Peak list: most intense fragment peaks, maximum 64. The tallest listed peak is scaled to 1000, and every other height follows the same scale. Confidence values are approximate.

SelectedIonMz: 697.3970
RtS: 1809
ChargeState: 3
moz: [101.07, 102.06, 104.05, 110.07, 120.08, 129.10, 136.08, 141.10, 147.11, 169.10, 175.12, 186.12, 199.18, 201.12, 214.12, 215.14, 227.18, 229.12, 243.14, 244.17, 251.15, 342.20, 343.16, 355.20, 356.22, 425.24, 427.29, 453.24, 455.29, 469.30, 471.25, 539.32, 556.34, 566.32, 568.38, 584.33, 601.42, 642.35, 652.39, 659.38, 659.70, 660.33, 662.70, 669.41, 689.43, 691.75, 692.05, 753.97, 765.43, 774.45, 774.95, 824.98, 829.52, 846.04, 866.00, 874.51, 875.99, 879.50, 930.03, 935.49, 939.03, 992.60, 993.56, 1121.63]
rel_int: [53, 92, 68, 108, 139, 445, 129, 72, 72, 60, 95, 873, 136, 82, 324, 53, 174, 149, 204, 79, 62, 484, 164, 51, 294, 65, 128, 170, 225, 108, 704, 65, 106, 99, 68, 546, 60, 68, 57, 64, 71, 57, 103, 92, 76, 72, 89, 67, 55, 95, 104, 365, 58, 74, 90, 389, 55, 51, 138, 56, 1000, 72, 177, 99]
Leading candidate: NVEVTNALKEYVEKRLGK, near certain
PTMs: none; Precursor mass error: +7.7 ppm; Explained intensity: 44%; Measured neutral mass: 2089.169 Da
Peaks accounted for: imm E (102.06) | y1-H2O (129.10) | imm Y (136.08) | y1 (147.11) | a2 (186.12) | b2 (214.12) | b3 (343.16) | y5 (601.42) | y17+++ (659.38) | y13++ (774.45) | y13++ 13C (774.95) | y14++ (824.98) | y7 (829.52) | y15-NH3++ (866.00) | y15++ (874.51) | y16-H2O++ (930.03) | y16++ (939.03) | y8 (992.60) | y9 (1121.63)

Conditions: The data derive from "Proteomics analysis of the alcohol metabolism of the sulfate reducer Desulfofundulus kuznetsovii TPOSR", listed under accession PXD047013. Organism(s): Desulfofundulus sp. TPOSR. Recorded for this sample: strain: TPOSR (DSM 110707); genome: GCF_011393055.1; material: cells; treatment: lactate (20 mM) as electron donor; time: mid-exponential phase. Digestion was done with trypsin. Fragmentation by HCD; spectra measured on Orbitrap Exploris 480.